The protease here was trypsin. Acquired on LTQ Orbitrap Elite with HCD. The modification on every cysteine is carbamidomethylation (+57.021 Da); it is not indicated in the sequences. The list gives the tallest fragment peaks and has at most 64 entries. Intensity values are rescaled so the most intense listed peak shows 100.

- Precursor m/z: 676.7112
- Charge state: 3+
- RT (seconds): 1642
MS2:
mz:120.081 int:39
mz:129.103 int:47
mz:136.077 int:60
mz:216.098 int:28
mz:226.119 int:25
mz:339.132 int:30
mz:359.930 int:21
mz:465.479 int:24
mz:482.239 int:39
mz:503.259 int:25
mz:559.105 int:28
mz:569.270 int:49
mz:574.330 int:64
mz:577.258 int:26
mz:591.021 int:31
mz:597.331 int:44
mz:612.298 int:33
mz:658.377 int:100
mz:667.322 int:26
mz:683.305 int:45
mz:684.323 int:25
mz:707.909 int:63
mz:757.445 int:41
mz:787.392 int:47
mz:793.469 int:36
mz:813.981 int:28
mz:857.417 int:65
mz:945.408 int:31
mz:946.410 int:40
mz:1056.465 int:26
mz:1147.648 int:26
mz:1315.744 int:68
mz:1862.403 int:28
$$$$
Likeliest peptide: TNGELVVPAPEKPVPQGPAK
Confidence in the match: 90%
Modifications: none
Formula: C91H150N24O28
Intensity explained: 44%
Bonds covered: 8 of 19
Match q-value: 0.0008
Explained peaks:
* 129.103 = y1-H2O
* 216.098 = b2
* 226.119 = int GPA
* 574.330 = y11^2+
* 597.331 = y6
* 658.377 = y13^2+
* 707.909 = y14^2+
* 757.445 = y15^2+
* 793.469 = y8
* 813.981 = y16^2+
* 1147.648 = y11
* 1315.744 = y13